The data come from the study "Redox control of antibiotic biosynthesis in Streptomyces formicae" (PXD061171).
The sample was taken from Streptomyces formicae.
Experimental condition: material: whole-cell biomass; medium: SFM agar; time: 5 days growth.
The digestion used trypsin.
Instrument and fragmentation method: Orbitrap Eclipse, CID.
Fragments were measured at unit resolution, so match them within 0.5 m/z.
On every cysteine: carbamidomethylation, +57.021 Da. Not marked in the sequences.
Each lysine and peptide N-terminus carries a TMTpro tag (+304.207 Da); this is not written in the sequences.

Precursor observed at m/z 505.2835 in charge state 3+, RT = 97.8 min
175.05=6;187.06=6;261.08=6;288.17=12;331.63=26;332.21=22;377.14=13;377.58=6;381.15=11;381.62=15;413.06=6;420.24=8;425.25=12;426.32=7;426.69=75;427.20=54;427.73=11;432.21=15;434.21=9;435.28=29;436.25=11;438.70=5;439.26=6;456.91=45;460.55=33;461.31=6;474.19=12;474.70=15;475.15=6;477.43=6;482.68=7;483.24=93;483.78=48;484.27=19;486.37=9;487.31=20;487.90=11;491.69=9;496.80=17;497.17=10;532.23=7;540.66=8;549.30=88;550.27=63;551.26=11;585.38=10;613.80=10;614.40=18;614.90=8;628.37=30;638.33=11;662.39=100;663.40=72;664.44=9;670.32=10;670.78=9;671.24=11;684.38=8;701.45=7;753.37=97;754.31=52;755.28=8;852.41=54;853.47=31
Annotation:
- 175.05: y1 +R
- 288.17: y2 +L
- 435.28: y3 +F
- 549.30: y4 +N
- 662.39: y5 +I
- 331.63: y5(2+)
- 381.15: y6(2+) +V
- 438.70: y7(2+) +D
- 638.33: b3 +FDA
- 753.37: b4 +D
- 852.41: b5 +V
- 426.69: b5(2+)
- 483.24: b6(2+) +I
- 613.80: b8(2+) +NF
- 670.32: b9(2+) +L
- 474.19: y8(2+) or b6-H2O(2+)
- 436.25: y3 isotope
- 754.31: b4 isotope
- 853.47: b5 isotope
Candidate: FDADVINFLR (prob. 98%)
Mods: only the fixed ones
Explained intensity: 50%
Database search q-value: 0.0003
Protein's organism: Streptomyces formicae
Observed mass: 1512.829 Da